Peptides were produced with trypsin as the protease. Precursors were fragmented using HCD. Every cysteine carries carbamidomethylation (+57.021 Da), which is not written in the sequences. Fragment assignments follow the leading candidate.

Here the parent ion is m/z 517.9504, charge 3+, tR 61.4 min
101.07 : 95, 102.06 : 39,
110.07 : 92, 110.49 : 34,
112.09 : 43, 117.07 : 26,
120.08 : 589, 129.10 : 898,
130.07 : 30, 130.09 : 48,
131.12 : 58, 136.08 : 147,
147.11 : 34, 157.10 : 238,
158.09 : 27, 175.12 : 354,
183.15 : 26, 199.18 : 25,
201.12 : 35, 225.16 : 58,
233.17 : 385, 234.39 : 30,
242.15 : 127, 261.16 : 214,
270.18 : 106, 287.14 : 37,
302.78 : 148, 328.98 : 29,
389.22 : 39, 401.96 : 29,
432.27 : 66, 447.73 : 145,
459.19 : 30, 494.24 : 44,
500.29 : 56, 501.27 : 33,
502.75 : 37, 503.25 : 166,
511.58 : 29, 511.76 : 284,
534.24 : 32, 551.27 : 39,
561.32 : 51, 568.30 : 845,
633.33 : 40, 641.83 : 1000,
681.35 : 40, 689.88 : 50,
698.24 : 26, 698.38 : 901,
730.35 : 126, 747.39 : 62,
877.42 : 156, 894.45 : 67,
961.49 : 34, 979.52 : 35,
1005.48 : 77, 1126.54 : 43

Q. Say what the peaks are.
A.
175.12,y1
432.27,y3
561.32,y4
747.39,y6
894.45,y7
447.73,y7^2+
511.76,y8^2+
568.30,y9^2+
641.83,y10^2+
698.38,y11^2+
157.10,b2
270.18,b3
158.09,y1-NH3
730.35,y6-NH3
877.42,y7-NH3
1005.48,y8-NH3
502.75,y8-H2O^2+
503.25,y8-NH3^2+
633.33,y10-NH3^2+
689.88,y11-NH3^2+
129.10,a2
233.17,internal LF-CO
242.15,internal LQ
261.16,internal LF
389.22,internal FLQ
101.07,imm(Q)
102.06,imm(E)
112.09,imm(R-NH3)
120.08,imm(F)

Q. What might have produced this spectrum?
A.
1. GVLFLQFGEETRR | very strong

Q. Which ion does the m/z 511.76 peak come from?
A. At m/z 511.76: y8^2+, corresponding to the last 8 residues (QFGEETRR), charge 2+.

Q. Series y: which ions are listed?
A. y1, y3, y4, y6, y7, y8, y9, y10 and y11.

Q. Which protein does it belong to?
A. SRC kinase signaling inhibitor 1 (Srcin1, Q9QWI6, Mus musculus), residues 249 to 261 (not unique: other genes encoding it, 2).

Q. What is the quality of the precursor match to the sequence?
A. From the calculated m/z, 517.9475, an error of +5.7 ppm follows.